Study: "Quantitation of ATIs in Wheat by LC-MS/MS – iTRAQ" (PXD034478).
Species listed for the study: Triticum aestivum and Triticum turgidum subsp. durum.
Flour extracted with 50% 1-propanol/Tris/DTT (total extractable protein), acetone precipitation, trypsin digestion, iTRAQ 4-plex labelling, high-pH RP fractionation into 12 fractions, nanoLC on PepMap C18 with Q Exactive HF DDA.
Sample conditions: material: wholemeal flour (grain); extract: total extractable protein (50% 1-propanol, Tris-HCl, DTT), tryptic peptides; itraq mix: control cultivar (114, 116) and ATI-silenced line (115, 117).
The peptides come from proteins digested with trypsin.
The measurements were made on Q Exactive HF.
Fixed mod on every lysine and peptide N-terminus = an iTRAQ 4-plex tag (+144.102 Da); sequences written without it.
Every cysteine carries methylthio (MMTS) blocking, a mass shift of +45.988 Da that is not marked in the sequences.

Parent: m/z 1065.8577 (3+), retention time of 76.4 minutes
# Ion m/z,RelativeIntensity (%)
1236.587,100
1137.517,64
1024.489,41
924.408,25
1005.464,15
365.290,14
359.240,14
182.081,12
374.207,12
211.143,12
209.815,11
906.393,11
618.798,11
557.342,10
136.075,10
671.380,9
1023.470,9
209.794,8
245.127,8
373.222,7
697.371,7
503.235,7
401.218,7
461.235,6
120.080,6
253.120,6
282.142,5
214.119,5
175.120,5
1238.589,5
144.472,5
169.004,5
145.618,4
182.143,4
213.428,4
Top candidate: TLPTMCSVNVPLYSSTTSVPFGVGTGVGAY
Confidence: 90%
PTMs: only the fixed ones
Cleavages seen: 8 of 29
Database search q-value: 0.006
Labelled peaks: Imm-F = 120.08, Imm-Y = 136.08, y1 = 182.08, int. LP = 211.14, int. VN = 214.12, int. PF = 245.13, y2 = 253.12, b2 = 359.24, int. PLY = 374.21, int. VPFG = 401.22, int. PLYS = 461.24, b4 = 557.34, b7-H2O = 906.39, b7 = 924.41, b8-H2O = 1005.46, b8 = 1023.47, b9 = 1137.52, b10 = 1236.59